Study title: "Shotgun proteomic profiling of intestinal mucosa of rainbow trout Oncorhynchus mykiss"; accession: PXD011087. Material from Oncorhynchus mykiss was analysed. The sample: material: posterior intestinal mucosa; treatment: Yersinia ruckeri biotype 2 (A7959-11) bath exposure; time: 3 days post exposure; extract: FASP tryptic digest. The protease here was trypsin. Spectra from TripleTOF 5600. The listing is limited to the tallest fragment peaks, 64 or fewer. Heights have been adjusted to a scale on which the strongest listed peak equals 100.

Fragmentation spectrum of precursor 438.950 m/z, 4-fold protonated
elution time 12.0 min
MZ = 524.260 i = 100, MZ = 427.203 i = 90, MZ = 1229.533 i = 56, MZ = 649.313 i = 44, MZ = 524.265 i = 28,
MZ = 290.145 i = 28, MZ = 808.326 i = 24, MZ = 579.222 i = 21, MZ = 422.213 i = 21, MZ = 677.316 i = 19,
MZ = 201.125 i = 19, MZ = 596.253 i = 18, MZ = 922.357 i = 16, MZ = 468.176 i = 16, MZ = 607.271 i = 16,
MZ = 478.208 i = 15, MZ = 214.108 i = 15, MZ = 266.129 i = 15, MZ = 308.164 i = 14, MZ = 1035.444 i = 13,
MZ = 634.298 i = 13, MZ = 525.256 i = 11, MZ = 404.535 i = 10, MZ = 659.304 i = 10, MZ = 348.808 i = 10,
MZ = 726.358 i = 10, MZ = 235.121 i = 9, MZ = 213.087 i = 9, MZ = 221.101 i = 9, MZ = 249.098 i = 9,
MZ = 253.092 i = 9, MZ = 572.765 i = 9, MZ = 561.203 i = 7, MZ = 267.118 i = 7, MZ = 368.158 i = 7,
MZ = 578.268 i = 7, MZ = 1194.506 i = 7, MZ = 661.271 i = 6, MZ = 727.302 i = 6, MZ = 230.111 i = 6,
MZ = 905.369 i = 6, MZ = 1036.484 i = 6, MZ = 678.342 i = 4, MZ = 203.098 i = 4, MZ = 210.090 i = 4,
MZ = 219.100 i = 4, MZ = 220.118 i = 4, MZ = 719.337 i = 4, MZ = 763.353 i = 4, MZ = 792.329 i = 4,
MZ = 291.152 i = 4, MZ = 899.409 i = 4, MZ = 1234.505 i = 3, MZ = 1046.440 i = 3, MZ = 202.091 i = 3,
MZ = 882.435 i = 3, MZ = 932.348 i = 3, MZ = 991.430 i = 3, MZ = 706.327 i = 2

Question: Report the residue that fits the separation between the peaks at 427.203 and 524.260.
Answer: The difference is 97.057, which corresponds to proline (P), residue mass 97.053.

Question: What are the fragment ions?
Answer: 203.098 b4-17^2, 213.087 internal PD, 214.108 y3^2, 253.092 internal HD, 290.145 y2, 422.213 b4, 427.203 y3, 524.260 y4, 634.298 b6, 899.409 b8, 991.430 y8, 1229.533 b11, 1234.505 y10

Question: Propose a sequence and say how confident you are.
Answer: GHLNPDQHQSDPHDR
ID confidence: 99%

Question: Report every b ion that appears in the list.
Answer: b4, b6, b8 and b11.

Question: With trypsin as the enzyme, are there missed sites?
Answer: Zero missed sites.

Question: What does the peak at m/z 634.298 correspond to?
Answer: Identity of m/z 634.298: b6 - the first 6 residues (GHLNPD), charge 1+.